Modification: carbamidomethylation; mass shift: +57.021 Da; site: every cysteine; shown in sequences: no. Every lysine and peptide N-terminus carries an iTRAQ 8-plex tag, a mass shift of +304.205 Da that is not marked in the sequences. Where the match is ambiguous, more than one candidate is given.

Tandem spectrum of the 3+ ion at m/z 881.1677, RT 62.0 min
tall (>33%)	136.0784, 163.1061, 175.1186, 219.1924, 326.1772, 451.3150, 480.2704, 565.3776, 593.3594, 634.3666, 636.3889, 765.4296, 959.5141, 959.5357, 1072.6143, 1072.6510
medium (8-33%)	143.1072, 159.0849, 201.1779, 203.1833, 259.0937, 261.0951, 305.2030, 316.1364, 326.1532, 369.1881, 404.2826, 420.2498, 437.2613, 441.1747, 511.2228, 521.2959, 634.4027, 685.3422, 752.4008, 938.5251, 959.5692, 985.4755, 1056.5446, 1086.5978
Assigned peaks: 451.32 = y1 +K | 636.39 = y3 +AN | 765.43 = y4 +E | 521.30 = b2 +DT | 634.37 = b3 +L | 959.54 = b6 +PID | 1072.61 = b7 +L | 136.08 = imm Y
Proposed sequence: DTLPIDLLAEAVSYAEANK
Est. probability: 90%
Other contenders: -
Mods: only the fixed ones; Calculated monoisotopic mass: 2640.4472 Da; Precursor error: +12.9 ppm; Matched intensity: 30%; Bonds covered: 7 of 18

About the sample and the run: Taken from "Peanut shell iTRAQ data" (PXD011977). Origin (species): Arachis hypogaea. Sample details: run type: fraction series; material: shell; extract: high-pH reversed-phase peptide fraction; itraq channels: mixed treatment conditions. Digestion was done with trypsin. The mass spectrometer was TripleTOF 5600.